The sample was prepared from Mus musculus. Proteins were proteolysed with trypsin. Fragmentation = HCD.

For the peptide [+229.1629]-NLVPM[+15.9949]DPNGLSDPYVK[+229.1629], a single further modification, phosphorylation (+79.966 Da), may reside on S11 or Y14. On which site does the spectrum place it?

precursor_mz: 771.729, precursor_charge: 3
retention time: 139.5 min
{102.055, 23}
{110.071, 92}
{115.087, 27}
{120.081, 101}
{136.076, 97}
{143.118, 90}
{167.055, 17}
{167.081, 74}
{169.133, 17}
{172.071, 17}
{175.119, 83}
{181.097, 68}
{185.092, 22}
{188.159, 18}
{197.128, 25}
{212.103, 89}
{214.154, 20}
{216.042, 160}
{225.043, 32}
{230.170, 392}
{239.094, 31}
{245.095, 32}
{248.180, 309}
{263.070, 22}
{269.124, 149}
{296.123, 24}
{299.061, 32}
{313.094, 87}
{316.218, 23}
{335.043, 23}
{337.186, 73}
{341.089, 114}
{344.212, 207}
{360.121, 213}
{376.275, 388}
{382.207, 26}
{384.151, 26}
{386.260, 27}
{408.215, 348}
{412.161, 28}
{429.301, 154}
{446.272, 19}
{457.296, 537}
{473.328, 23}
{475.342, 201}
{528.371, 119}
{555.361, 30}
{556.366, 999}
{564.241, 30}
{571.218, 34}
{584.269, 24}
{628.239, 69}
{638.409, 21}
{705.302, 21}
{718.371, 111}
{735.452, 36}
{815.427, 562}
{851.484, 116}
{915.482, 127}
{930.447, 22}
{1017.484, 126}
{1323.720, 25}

Site assignment: Y14 ([+229.1629]-NLVPM[+15.9949]DPNGLSDPY[+79.9663]VK[+229.1629]). Fits Y14, not S11: y4++ at 408.215, y3+ at 718.371 and y4+ at 815.427.

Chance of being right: 0.99
Fragment assignments: {"136.076": "Y immonium", "169.133": "internal-VP-CO", "172.071": "internal-NG", "197.128": "internal-VP", "212.103": "internal-PN", "216.042": "Y(ph) immonium", "230.170": "whole tag", "245.095": "internal-PM[+15.9949]", "263.070": "internal-M[+15.9949]D", "269.124": "internal-PNG", "313.094": "internal-PY[+79.9663]-CO", "316.218": "a1+", "341.089": "internal-PY[+79.9663]", "344.212": "b1+", "360.121": "internal-PM[+15.9949]D", "376.275": "y1+", "382.207": "internal-PNGL", "384.151": "internal-DPNG", "408.215": "y4++", "429.301": "a2+", "457.296": "b2+", "475.342": "y2+", "528.371": "a3+", "556.366": "b3+", "571.218": "internal-PM[+15.9949]DPN", "584.269": "internal-PNGLSD", "628.239": "internal-PM[+15.9949]DPNG", "718.371": "y3+", "815.427": "y4+", "851.484": "b6-CH4SO+", "915.482": "b6+", "930.447": "y5+", "1017.484": "y6+"}